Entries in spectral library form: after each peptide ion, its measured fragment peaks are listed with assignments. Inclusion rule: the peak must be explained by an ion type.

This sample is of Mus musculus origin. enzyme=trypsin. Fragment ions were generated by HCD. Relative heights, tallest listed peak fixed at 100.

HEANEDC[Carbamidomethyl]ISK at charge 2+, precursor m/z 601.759
110.0717 100 H immonium
129.1025 44 y_1-H2O
130.0865 5 y_1-NH3
147.1130 14 y_1
216.1340 7 y_2-H2O
234.1451 45 y_2
239.1139 26 a_2
249.0985 19 b_2-H2O
267.1087 46 b_2
320.1353 6 b_3-H2O
347.2292 6 y_3
507.2590 7 y_4
581.2311 5 b_5
592.7565 4 prec-H2O++
696.2592 19 b_6
856.2889 17 b_7
865.3759 6 y_7
936.4055 25 y_8
1065.4525 17 y_9
Confidence in the match: very high, 99%

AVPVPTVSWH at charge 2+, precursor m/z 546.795
110.0715 52 H immonium
143.1177 64 a_2
156.0766 38 y_1
159.0914 20 W immonium
171.1124 28 b_2
268.1649 14 b_3
342.1553 17 y_2
363.6813 75 y_6++
429.1869 22 y_3
528.2564 13 y_4
629.3042 14 y_5
708.3452 10 y_6-H2O
726.3560 100 y_6
Confidence in the match: very high, 99%

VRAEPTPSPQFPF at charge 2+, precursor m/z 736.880
101.0712 4 Q immonium
102.0553 14 E immonium
120.0808 81 F immonium
166.0860 24 y_1
245.1282 5 y_2-H2O
263.1385 100 y_2
286.1388 3 TPS internal
373.1872 9 PQF internal
410.2061 16 y_3
456.2544 9 b_4
532.2798 4 b_10++
635.3159 3 y_5
654.3563 13 b_6
810.4449 6 a_8
820.4303 6 b_8-H2O
838.4401 22 b_8
1035.5544 9 a_10
1063.5509 19 b_10
1182.6245 32 a_11
1210.6199 20 b_11
Confidence in the match: very high, 99%